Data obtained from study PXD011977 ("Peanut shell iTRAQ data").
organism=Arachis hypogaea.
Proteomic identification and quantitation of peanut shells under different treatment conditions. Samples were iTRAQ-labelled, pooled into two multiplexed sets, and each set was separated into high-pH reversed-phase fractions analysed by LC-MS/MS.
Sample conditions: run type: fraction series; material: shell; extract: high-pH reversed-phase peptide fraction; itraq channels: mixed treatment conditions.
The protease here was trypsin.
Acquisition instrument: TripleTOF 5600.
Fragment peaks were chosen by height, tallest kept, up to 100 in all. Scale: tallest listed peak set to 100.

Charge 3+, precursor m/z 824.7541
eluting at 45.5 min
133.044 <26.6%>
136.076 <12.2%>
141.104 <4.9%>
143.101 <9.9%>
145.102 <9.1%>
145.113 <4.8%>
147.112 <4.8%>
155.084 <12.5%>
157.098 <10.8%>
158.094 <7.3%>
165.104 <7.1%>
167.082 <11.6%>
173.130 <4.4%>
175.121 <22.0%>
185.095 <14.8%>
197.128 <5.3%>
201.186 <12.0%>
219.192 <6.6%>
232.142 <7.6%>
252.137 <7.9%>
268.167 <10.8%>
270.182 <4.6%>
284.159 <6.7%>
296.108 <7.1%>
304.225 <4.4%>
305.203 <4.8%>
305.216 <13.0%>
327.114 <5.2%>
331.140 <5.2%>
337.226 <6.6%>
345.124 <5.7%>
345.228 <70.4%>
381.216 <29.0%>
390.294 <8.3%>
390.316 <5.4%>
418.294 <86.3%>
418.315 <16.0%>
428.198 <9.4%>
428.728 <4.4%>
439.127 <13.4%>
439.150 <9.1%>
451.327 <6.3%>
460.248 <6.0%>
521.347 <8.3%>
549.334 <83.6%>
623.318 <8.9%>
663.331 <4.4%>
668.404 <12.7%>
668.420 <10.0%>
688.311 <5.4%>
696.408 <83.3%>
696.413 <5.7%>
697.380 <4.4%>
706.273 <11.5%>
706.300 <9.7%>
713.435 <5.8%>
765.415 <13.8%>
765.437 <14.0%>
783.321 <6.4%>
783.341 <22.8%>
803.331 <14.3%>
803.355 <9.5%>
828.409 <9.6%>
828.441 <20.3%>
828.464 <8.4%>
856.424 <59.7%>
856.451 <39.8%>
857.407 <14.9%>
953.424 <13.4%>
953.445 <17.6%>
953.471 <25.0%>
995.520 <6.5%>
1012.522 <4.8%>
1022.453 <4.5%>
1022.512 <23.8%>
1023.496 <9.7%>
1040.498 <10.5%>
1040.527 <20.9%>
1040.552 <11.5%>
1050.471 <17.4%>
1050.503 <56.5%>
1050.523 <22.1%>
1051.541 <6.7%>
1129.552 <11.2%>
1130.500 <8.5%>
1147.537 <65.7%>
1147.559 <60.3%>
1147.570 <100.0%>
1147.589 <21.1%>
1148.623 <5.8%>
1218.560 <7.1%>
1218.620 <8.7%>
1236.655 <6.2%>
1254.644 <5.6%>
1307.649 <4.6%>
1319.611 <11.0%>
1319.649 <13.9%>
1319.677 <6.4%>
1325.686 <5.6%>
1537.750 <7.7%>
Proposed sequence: (itraq8)-LMFC(cam)PSITAPPGLC(cam)YDIGR
Confidence: 0.99
Could also be: none
Modifications: an iTRAQ 8-plex tag on the N-terminus, carbamidomethylation on C4 and carbamidomethylation on C14
Chemical formula: C103[13C]7H174N27[15N]O30S3
Calculated monoisotopic mass: 2471.2318 Da
Mass error: +3.5 ppm
Share of listed intensity explained: 52%
Bond coverage: 17 of 18
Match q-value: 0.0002
Organism: Arachis hypogaea
Residues the ladder does not order: G12-L13
Identified fragments:
175.12: y1
232.14: y2
345.23: y3
460.25: y4
623.32: y5
783.34: y6
953.45: y8
1050.50: y9
1147.56: y10
1319.65: y12
418.29: b1
549.33: b2
696.41: b3
856.42: b4
953.47: b5
1040.53: b6
1254.64: b8
1325.69: b9
158.09: y1-NH3
1129.55: y10-H2O
1022.51: b6-H2O
1236.66: b8-H2O
521.35: a2
668.40: a3
828.44: a4
1012.52: a6
268.17: int(PGL)
327.11: int(C(cam)PS-H2O)
345.12: int(C(cam)PS)
428.20: int(PGLC(cam))
439.13: int(C(cam)YD)
688.31: int(PPGLC(cam)Y)
133.04: imm C(cam)
136.08: imm Y